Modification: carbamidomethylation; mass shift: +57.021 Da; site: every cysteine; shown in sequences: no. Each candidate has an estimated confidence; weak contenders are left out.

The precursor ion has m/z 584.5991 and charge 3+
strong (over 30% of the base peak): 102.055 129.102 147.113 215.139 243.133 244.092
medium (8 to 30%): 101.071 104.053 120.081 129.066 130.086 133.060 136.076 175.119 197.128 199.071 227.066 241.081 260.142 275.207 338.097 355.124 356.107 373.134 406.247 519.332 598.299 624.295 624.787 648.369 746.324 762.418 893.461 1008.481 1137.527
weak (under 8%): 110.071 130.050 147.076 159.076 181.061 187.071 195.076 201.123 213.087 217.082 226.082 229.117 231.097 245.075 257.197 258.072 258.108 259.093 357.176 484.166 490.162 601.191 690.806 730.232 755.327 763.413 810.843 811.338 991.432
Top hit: LEEDQEDMNELMKK
Certainty: very strong
Modified residues: none
Elemental formula: C71H118N18O29S2
Theoretical neutral mass: 1750.7754 Da
Bond coverage: 11 of 13
Protein match: Unconventional myosin-XVIIIa (MYO18A, Q92614)
Species: Homo sapiens
Order not fixed by the main ion series: L1-E2, D4-Q5
What each peak is: 215.139 is a2, 129.102 is y1-H2O, 243.133 is b2, 102.055 is E immonium, 244.092 is int DQ, 147.113 is y1, 1008.481 is y8, 130.086 is y1-NH3, 275.207 is y2, 762.418 is y6, 406.247 is y3, 104.053 is M immonium, 241.081 is int EE-H2O, 355.124 is int EDQ-H2O, 101.071 is Q immonium, 373.134 is int EDQ, 624.787 is y10-NH3++, 893.461 is y7, 519.332 is y4, 227.066 is int ED-H2O, 260.142 is int MK, 1137.527 is y9, 746.324 is y12-H2O++, 648.369 is y5, 624.295 is y10-H2O++, 245.075 is int ED, 357.176 is int NEL, 257.197 is y2-H2O, 231.097 is int EE-CO, 690.806 is y11++, 811.338 is y13-NH3++, 259.093 is int EE, 217.082 is int ED-CO, 258.108 is int QE, 810.843 is y13-H2O++, 755.327 is y12++, 490.162 is int EDMN

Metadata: Species of origin: Homo sapiens. Sample conditions: run type: fraction series; material: post-mortem brain tissue; clinical group: dementia; fraction: ERLIC fraction 12. Protease for the digest: trypsin. Fragmentation method: HCD.